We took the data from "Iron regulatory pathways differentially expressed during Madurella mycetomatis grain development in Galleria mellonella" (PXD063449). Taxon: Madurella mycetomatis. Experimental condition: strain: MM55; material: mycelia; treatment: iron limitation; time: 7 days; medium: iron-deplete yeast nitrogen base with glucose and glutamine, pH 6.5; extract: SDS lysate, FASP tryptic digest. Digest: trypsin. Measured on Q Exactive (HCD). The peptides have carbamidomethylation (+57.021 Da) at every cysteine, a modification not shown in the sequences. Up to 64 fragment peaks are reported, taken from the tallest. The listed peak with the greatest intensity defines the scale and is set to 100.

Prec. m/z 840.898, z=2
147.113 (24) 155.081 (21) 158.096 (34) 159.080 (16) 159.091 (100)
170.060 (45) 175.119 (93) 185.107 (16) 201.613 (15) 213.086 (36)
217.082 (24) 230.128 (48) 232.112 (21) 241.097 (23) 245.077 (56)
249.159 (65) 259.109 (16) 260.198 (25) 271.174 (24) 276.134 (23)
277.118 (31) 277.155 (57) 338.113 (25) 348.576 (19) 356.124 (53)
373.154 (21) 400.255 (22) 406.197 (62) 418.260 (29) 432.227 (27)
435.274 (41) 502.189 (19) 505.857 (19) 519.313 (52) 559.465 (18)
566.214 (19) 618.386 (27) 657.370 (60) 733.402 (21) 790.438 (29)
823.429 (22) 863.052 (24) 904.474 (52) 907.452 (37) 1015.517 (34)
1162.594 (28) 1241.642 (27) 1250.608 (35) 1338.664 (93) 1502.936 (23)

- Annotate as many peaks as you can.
  147.113 = y1, 260.198 = y2, 418.260 = y4, 519.313 = y5, 618.386 = y6, 733.402 = y7, 790.438 = y8, 904.474 = y9, 373.154 = b3, 502.189 = b4, 400.255 = y4-H2O, 1015.517 = y10-NH3, 1162.594 = y11-NH3, 230.128 = a2, 159.091 = imm(W)

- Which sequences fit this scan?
  1. WADEFQNGDVTGTLK - very strong, 99%

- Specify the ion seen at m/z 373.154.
  What appears at m/z 373.154 is b3, namely the first 3 residues (WAD), charge 1+.

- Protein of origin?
  Small ribosomal subunit protein uS5m (MMYC01_200946, A0A175WEG1), residues 169 to 183.

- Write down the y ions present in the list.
  y1, y2, y4, y5, y6, y7, y8 and y9.